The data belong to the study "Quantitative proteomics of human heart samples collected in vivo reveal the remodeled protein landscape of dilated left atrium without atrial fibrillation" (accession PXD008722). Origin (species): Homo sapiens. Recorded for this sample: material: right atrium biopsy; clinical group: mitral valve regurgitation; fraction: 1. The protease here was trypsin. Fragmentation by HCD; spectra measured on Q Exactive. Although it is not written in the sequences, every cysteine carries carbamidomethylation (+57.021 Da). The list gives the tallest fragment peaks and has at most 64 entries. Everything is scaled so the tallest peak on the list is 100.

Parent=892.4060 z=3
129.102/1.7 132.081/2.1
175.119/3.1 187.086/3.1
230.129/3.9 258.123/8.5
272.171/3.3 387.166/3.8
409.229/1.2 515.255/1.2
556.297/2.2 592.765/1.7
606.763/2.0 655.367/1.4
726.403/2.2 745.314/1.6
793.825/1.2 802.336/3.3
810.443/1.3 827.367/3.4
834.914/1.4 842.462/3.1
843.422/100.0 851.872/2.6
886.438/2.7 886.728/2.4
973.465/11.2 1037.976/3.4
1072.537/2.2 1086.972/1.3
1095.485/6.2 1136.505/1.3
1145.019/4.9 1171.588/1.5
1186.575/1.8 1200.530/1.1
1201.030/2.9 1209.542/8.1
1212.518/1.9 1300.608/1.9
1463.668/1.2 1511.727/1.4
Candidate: AWEVDTCRGHYNNVSCAVFHPR
Match probability: 99%
Mods: only the fixed ones
Chemical formula: C115H167N37O34S2
Calculated mass: 2674.1918 Da
Explained intensity: 43%
Bonds covered: 16 of 21
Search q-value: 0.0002
Protein: Coatomer subunit alpha (COPA, P53621)
Location: 239-260
Taxon: Homo sapiens
Residues the ladder does not order: A1-W2, T6-H10
What each peak is: [(175.119, "y1"), (272.171, "y2"), (409.229, "y3"), (556.297, "y4"), (655.367, "y5"), (726.403, "y6"), (886.438, "y7"), (973.465, "y8"), (1072.537, "y9"), (1186.575, "y10"), (1300.608, "y11"), (1037.976, "y17 2+"), (1095.485, "y18 2+"), (1145.019, "y19 2+"), (1209.542, "y20 2+"), (258.123, "b2"), (387.166, "b3"), (1212.518, "b10"), (606.763, "b10 2+"), (745.314, "b12 2+"), (802.336, "b13 2+"), (851.872, "b14 2+"), (1086.972, "y18-NH3 2+"), (1136.505, "y19-NH3 2+"), (1200.530, "y20-H2O 2+"), (1201.030, "y20-NH3 2+"), (793.825, "b13-NH3 2+"), (230.129, "a2"), (886.728, "p-NH3 3+")]